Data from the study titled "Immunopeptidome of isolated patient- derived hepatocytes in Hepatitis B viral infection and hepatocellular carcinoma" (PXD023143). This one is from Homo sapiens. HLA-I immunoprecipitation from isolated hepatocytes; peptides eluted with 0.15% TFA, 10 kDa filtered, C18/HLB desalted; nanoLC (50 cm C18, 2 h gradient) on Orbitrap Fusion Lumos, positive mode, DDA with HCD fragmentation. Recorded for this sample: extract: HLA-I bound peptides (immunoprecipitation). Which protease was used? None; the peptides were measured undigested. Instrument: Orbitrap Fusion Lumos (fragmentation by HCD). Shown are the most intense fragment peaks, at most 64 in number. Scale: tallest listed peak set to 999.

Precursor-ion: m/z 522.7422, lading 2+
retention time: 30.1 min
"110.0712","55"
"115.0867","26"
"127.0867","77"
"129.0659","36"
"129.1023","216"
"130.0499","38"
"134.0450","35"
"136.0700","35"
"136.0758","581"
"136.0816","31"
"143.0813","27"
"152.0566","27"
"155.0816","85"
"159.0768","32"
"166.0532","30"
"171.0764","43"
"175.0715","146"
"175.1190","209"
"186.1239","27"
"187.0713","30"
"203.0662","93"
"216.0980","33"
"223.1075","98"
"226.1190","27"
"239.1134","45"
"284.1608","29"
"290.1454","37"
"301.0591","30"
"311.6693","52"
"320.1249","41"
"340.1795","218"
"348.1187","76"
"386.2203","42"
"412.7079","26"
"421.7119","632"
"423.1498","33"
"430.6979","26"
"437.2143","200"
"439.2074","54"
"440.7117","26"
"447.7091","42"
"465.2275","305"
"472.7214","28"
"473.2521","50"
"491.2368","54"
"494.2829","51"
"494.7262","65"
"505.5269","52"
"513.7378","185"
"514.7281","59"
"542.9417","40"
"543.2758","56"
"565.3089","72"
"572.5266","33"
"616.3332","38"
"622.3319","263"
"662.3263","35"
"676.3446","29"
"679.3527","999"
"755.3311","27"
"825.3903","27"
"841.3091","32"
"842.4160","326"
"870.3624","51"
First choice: DSYGGKFDR [very strong]
Mods: none
Formula: C45H65N13O16
Calculated monoisotopic mass: 1043.4672 Da
Error: +2.5 ppm
Matched intensity: 71%
Bond coverage: 8 of 8
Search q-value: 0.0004
Species: Homo sapiens
Neutral mass: 1043.470 Da
Identified fragments: imm Y = 136.0758 | a2 = 175.0715 | y1 = 175.1190 | int. GK = 186.1239 | b2 = 203.0662 | y2 = 290.1454 | y5^2 = 311.6693 | y6^2 = 340.1795 | b3-H2O = 348.1187 | y7-H2O^2 = 412.7079 | y7^2 = 421.7119 | b4 = 423.1498 | y3 = 437.2143 | y8^2 = 465.2275 | prec-H2O^2 = 513.7378 | y4 = 565.3089 | y5 = 622.3319 | y6-NH3 = 662.3263 | y6 = 679.3527 | b7 = 755.3311 | y7-NH3 = 825.3903 | y7 = 842.4160 | b8 = 870.3624